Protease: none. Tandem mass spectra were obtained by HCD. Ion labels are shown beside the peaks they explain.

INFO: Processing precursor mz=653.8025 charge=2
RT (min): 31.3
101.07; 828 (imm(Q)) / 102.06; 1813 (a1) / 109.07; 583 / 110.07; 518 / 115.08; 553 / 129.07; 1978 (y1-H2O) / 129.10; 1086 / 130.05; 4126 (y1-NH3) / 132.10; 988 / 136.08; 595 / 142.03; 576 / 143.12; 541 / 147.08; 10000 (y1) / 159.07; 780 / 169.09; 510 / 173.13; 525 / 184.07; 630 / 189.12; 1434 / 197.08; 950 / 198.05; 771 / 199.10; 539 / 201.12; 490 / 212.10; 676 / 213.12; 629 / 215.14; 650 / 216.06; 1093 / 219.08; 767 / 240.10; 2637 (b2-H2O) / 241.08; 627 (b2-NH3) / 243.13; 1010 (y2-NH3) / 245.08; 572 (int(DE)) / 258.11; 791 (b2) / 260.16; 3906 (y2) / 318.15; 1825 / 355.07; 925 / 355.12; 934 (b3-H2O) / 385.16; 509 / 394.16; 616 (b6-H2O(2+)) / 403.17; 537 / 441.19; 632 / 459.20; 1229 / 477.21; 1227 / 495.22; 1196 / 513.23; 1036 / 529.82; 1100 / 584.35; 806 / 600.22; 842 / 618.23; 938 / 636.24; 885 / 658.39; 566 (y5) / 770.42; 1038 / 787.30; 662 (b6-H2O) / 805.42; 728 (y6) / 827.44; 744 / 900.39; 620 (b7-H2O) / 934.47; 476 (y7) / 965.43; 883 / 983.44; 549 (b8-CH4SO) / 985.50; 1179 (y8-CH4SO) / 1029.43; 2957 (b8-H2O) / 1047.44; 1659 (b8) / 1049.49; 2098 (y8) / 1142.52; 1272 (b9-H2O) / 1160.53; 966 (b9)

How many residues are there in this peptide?
Number of residues: 10.

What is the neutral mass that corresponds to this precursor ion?
1305.590 Da. Working: subtract the proton mass 1.00728 from the m/z, then multiply by 2.

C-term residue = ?
Q = glutamine.

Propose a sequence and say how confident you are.
1) EQDEM(ox)RLELQ (0.99)

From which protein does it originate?
Somatostatin (Sst, P60041), residues 78 to 87.

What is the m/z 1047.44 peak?
That's b8 at m/z 1047.44, in other words the first 8 residues (EQDEMRLE), charge 1+.

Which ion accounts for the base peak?
The ion y1 accounts for m/z 147.08: the last residue (Q), charge 1+.

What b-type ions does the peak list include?
b2, b8 and b9.